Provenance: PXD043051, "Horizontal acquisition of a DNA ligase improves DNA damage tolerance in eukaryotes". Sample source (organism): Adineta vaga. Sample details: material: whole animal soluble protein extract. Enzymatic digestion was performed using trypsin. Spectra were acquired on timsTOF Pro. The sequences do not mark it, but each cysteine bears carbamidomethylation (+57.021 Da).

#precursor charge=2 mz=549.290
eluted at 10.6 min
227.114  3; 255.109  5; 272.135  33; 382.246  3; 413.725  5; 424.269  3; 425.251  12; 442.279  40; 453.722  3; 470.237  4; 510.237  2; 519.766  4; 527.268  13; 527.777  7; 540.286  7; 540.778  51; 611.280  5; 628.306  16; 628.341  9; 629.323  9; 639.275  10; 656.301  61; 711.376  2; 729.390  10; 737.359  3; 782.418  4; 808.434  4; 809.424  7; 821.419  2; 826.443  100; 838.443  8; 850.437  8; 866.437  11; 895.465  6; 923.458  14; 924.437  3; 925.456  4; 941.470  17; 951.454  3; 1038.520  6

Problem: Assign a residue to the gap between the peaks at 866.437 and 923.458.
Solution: Delta = 57.021; match: glycine (G) (residue mass 57.021).

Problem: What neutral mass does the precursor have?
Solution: Mass (neutral) 1096.565 Da, computed as (m/z − 1.00728) × 2.

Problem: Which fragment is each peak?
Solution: 442.279 = y4; 628.341 = y6; 729.390 = y7; 826.443 = y8; 413.725 = y8++; 941.470 = y9; 272.135 = b2; 470.237 = b4; 656.301 = b6; 866.437 = b8; 923.458 = b9; 424.269 = y4-H2O; 425.251 = y4-NH3; 711.376 = y7-H2O; 808.434 = y8-H2O; 809.424 = y8-NH3; 924.437 = y9-NH3; 255.109 = b2-NH3; 510.237 = b5-NH3; 639.275 = b6-NH3; 453.722 = b9-NH3++; 628.306 = a6; 838.443 = a8; 895.465 = a9; 540.286 = parent-H2O++; 540.778 = parent-NH3++

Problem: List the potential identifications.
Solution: RDPTGEPLGR (99%)

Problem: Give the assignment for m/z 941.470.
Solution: The signal at m/z 941.470 corresponds to y9, namely the last 9 residues (DPTGEPLGR), charge 1+.

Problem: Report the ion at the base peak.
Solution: m/z: 826.443 | Ion: y8 | Description: the last 8 residues (PTGEPLGR), charge 1+